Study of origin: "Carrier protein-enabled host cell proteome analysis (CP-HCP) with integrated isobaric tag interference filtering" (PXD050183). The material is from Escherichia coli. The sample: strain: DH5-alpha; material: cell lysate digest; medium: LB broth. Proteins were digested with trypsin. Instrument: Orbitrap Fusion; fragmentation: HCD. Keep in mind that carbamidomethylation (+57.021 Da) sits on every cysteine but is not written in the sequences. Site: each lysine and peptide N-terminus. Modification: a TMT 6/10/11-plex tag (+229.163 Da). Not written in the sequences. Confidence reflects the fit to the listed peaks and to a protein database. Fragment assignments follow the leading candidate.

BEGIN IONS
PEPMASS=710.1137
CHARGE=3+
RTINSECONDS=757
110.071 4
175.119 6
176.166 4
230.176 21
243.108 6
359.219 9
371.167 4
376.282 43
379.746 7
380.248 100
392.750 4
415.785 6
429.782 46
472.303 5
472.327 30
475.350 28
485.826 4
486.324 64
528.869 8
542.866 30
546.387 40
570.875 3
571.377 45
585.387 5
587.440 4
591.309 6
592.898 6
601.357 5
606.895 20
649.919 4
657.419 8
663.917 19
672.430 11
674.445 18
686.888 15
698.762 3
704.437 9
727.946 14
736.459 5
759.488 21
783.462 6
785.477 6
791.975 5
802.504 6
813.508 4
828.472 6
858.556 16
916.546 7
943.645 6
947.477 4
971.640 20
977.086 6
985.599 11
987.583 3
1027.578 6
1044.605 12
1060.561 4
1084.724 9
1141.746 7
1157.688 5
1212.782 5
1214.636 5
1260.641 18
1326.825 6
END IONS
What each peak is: 376.282 (y1), 380.248 (b3++), 429.782 (b4++), 475.350 (y2), 486.324 (b5++), 542.866 (b6++), 546.387 (y3), 571.377 (b7++), 587.440 (b1), 606.895 (b8++), 657.419 (y4-NH3), 663.917 (b9++), 674.445 (y4), 704.437 (precursor-NH3+++), 727.946 (b10++), 759.488 (b3), 783.462 (b11-NH3++), 785.477 (y5-NH3), 791.975 (b11++), 802.504 (y5), 858.556 (b4), 916.546 (y6), 943.645 (a5), 971.640 (b5), 987.583 (y7), 1027.578 (y8-NH3), 1044.605 (y8), 1084.724 (b6), 1141.746 (b7), 1157.688 (y9), 1212.782 (b8), 1326.825 (b9)
Plausible peptides:
1) KGDVIIGANQQAVK [0.99]
Chemical formula: C86[13C]12H169N22[15N]3O26
Monoisotopic mass: 2127.2984 Da
Error: +9.8 ppm
Matched intensity: 73%
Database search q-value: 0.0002
Observed mass: 2127.319 Da
Stretches of unproven order: G2-D3